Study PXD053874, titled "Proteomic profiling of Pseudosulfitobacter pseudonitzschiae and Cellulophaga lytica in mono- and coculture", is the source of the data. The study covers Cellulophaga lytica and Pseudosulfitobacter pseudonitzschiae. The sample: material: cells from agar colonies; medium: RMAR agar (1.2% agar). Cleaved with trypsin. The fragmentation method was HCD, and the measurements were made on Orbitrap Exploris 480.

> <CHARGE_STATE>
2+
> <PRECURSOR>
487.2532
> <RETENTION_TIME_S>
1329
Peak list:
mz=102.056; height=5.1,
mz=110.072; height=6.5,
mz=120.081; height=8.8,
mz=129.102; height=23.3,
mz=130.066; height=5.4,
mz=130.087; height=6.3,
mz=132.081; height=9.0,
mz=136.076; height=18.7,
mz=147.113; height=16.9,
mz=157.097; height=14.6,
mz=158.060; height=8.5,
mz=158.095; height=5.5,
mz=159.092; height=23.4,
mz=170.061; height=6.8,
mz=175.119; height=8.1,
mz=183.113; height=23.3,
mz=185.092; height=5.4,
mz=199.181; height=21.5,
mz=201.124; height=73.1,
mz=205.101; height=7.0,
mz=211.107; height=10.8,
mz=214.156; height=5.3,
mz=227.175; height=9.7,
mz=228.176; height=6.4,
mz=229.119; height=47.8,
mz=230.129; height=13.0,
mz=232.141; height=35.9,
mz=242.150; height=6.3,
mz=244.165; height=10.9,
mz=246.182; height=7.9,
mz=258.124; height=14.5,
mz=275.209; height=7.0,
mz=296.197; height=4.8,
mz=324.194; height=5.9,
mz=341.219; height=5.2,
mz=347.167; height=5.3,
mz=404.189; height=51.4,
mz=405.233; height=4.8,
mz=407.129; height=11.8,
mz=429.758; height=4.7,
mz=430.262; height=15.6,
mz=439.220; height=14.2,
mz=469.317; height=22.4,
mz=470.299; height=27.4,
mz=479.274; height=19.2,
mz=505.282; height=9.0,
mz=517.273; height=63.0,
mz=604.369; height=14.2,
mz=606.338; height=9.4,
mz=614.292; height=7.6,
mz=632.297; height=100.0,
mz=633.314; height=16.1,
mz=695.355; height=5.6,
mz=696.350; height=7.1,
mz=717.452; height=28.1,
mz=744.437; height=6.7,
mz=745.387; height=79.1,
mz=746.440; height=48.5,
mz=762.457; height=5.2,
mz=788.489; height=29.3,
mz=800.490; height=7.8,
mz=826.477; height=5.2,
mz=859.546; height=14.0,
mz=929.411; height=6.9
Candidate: EVIDLGDGR 99%
PTMs: none
Explained intensity: 45%
Source protein: Polyribonucleotide nucleotidyltransferase (pnp, F0RB86)
Residues: 8-16
Species: Cellulophaga lytica
Observed mass: 972.492 Da
Order not shown by the fragments: E1-V2
Fragment annotation:
m/z 175.119: y1 +R
m/z 232.141: y2 +G
m/z 347.167: y3 +D
m/z 404.189: y4 +G
m/z 517.273: y5 +L
m/z 632.297: y6 +D
m/z 745.387: y7 +I
m/z 229.119: b2 +EV
m/z 158.095: y1-NH3
m/z 614.292: y6-H2O
m/z 211.107: b2-H2O
m/z 324.194: b3-H2O
m/z 439.220: b4-H2O
m/z 102.056: a1
m/z 201.124: a2